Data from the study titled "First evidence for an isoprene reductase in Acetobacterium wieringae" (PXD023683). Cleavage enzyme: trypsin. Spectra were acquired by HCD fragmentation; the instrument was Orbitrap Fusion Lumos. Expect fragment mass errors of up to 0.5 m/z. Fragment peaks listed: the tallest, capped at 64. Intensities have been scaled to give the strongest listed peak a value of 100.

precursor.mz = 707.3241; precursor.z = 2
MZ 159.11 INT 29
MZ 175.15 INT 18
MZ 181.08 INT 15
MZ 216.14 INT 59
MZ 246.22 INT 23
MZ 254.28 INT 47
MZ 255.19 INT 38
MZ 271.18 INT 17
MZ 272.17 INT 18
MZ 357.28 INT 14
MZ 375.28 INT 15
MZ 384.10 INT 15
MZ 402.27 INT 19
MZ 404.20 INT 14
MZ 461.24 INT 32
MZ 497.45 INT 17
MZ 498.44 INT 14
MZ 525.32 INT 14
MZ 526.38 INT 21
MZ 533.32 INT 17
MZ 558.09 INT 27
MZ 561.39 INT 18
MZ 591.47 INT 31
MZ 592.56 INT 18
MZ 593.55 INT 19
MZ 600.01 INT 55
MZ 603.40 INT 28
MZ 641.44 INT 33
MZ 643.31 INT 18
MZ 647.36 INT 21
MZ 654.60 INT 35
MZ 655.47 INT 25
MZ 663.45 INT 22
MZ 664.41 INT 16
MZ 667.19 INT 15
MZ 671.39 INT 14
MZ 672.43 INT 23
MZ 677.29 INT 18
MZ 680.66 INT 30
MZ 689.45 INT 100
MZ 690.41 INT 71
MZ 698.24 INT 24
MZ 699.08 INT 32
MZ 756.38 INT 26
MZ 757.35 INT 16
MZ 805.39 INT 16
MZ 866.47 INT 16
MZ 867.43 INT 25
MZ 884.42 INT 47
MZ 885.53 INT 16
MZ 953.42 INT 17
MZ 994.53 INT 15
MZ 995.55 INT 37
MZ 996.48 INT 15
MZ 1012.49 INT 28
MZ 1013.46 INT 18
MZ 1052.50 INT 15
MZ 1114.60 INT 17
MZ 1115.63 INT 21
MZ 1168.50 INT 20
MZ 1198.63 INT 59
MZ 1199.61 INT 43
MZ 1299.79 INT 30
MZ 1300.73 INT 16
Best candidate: SQWQQDHEEVK (high, 99%)
PTMs: none | Formula: C60H88N18O22 | Mass error: +1.1 ppm | Bond coverage: 7 of 10 | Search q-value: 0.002 | Precursor neutral mass: 1412.634 Da
Fragment annotation: 159.11 (imm W), 216.14 (b2), 246.22 (y2), 357.28 (y3-18), 375.28 (y3), 384.10 (b3-18), 402.27 (b3), 600.01 (y9^2+), 641.44 (y5), 698.24 (precursor-18^2+), 756.38 (y6), 757.35 (y6 13C), 866.47 (y7-18), 867.43 (y7-17), 884.42 (y7), 885.53 (y7 13C), 994.53 (y8-18), 1012.49 (y8), 1013.46 (y8 13C), 1168.50 (b9), 1198.63 (y9), 1199.61 (y9 13C)